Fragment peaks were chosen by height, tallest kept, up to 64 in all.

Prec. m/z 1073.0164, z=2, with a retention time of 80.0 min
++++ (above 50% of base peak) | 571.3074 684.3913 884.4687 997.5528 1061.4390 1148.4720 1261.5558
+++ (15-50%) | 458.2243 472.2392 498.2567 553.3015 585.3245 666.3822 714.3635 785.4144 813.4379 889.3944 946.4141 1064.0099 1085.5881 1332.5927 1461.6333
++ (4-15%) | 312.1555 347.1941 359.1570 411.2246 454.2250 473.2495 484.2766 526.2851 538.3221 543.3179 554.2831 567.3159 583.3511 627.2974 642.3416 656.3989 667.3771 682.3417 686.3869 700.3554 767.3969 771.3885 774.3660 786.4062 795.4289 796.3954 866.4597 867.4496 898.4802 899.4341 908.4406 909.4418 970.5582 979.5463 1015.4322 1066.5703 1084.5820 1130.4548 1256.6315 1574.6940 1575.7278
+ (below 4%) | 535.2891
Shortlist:
- VTEQLIEAISN[Deamidated]GDFESYTK, 99%
Mods: deamidation on N11
Chemical formula: C94H145N21O36
Precursor error: +1.0 ppm
Explained intensity: 79%
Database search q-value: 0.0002
Protein match: Calcium/calmodulin-dependent protein kinase type II subunit alpha (CAMK2A, Q9UQM7)
Species: Homo sapiens
Order not shown by the fragments: V1-E3, Y17-K19
Assigned peaks:
ion	m/z
b3-H2O	312.1555
internal TEQ	359.1570
y3	411.2246
b4	458.2243
internal TEQL	472.2392
internal EQLI	484.2766
y4	498.2567
b5-H2O	553.3015
b5-NH3	554.2831
b5	571.3074
y5	627.2974
a6	656.3989
b6-H2O	666.3822
b6	684.3913
y6	774.3660
b7-H2O	795.4289
b7	813.4379
b8-H2O	866.4597
b8-NH3	867.4496
b8	884.4687
y7	889.3944
y16-H2O^2+	899.4341
y16^2+	908.4406
y8	946.4141
b9-H2O	979.5463
b9	997.5528
y9	1061.4390
p-H2O^2+	1064.0099
b10-H2O	1066.5703
b10	1084.5820
y10-H2O	1130.4548
y10	1148.4720
b12	1256.6315
y11	1261.5558
y12	1332.5927
y13	1461.6333

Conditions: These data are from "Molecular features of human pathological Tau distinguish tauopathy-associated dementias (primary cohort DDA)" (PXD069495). Sample species: Homo sapiens. Sample conditions: material: cerebral cortex; clinical group: chronic traumatic encephalopathy; extract: sarkosyl-insoluble fraction. Protease used: trypsin. The spectra were recorded on timsTOF Pro.